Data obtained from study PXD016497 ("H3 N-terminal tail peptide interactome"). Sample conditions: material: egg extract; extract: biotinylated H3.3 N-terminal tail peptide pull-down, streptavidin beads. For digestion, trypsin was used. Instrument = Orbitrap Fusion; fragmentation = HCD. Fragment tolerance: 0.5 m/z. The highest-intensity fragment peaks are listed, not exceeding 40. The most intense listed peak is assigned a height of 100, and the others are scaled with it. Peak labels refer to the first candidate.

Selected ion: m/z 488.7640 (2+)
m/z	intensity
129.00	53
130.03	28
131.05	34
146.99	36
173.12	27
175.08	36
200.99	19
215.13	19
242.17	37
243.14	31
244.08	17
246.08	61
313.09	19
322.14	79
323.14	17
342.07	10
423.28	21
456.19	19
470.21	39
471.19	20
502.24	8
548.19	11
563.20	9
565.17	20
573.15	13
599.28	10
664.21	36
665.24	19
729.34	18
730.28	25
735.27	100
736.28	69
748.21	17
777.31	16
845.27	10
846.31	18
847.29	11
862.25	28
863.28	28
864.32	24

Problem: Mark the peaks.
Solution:
mz,ion
175.08,y1 +R
322.14,y2 +F
565.17,y4 +QD
664.21,y5 +V
735.27,y6 +A
863.28,y7 +Q
242.17,b2 +IQ
313.09,b3 +A
548.19,y4-NH3
846.31,y7-NH3
423.28,y7-H2O++
665.24,y5 iso1
847.29,y7-NH3 iso1

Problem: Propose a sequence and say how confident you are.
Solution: IQAVQDFR [confident, 99%]

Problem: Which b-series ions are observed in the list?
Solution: b2 and b3.

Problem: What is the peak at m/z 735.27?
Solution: The ion y6 accounts for m/z 735.27: the last 6 residues (AVQDFR), charge 1+.

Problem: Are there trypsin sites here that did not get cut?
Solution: There are none.